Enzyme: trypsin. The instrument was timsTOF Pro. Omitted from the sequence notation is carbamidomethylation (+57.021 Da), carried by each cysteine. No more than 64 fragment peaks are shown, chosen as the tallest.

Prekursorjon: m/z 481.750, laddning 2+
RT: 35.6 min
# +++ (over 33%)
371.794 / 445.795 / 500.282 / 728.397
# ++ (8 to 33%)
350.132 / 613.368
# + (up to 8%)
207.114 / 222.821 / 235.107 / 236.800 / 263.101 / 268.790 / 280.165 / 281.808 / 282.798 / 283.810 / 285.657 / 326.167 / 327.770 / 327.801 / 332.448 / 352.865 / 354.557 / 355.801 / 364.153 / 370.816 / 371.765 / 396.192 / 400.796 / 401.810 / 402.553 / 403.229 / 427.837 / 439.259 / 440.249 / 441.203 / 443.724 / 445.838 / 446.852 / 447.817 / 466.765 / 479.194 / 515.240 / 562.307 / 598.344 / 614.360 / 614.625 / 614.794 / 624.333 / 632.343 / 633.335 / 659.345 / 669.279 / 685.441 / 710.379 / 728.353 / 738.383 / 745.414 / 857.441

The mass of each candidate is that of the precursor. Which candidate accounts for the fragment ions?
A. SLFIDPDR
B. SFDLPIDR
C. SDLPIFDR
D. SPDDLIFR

Option B.

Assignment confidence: firm
Peak assignments:
207.114	a2
235.107	b2
263.101	int FD
350.132	b3
403.229	y3
500.282	y4
613.368	y5
710.379	y6-H2O
728.397	y6
857.441	y7-H2O